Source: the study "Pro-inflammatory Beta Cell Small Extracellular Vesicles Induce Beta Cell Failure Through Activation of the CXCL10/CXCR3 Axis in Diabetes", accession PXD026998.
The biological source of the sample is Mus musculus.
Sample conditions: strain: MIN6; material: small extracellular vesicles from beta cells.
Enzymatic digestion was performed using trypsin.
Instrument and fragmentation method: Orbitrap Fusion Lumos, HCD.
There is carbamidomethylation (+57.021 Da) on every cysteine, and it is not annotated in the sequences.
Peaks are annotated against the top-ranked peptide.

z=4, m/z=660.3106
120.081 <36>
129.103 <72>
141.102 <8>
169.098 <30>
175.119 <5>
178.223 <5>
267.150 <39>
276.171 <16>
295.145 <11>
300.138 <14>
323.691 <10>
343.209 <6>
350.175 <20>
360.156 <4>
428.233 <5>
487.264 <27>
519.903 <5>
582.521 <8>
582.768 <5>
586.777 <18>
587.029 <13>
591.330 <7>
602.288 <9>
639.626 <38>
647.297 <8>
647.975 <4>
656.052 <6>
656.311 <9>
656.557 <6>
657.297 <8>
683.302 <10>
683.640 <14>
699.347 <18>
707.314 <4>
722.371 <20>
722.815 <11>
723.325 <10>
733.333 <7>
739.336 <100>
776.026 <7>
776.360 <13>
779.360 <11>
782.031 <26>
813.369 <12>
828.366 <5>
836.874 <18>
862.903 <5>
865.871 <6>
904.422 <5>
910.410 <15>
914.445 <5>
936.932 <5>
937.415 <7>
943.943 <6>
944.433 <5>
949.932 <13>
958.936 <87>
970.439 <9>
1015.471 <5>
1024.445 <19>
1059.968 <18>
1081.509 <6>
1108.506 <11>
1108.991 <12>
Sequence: unidentified
Observed mass: 2637.213 Da